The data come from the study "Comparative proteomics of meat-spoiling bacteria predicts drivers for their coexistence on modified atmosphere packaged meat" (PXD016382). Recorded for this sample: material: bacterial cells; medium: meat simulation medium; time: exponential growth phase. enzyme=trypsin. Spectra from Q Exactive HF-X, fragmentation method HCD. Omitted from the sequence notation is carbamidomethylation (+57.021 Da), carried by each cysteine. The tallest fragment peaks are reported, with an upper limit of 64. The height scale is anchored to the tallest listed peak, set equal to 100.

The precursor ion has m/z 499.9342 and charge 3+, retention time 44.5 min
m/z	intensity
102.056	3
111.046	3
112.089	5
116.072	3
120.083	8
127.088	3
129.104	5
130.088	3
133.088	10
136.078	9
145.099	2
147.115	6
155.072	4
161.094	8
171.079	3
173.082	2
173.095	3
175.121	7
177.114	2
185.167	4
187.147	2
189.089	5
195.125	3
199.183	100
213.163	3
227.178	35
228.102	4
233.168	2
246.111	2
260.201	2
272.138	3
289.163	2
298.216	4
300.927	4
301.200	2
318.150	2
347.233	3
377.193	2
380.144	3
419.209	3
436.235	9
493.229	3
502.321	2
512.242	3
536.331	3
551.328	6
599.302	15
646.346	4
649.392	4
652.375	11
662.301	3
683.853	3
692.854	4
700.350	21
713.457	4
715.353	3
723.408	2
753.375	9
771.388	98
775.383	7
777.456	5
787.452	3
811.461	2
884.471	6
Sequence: IDRFNEATGFSLK (probable)
Molecular formula: C67H104N18O21; Theoretical neutral mass: 1496.7623 Da; Mass error: +12.3 ppm; Matched intensity: 14%; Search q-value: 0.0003; Taxon: Carnobacterium maltaromaticum; Stretches of unproven order: D2-E6, G9-F10
Fragment ions: 652.375 -> y6 | 120.083 -> imm(F) | 775.383 -> b6 | 551.328 -> y5 | 147.115 -> y1 | 129.104 -> y1-H2O | 112.089 -> imm(R-NH3) | 692.854 -> y12²⁺ | 102.056 -> imm(E) | 683.853 -> y12-H2O²⁺ | 347.233 -> y3 | 130.088 -> y1-NH3 | 260.201 -> y2 | 723.408 -> y7
Looks chimeric with: LIATYFNR (2+), giving 175.121 -> y1 | 227.178 -> b2 | 289.163 -> y2 | 298.216 -> b3 | 436.235 -> y3 | 599.302 -> y4 | 700.350 -> y5 | 771.388 -> y6 | 884.471 -> y7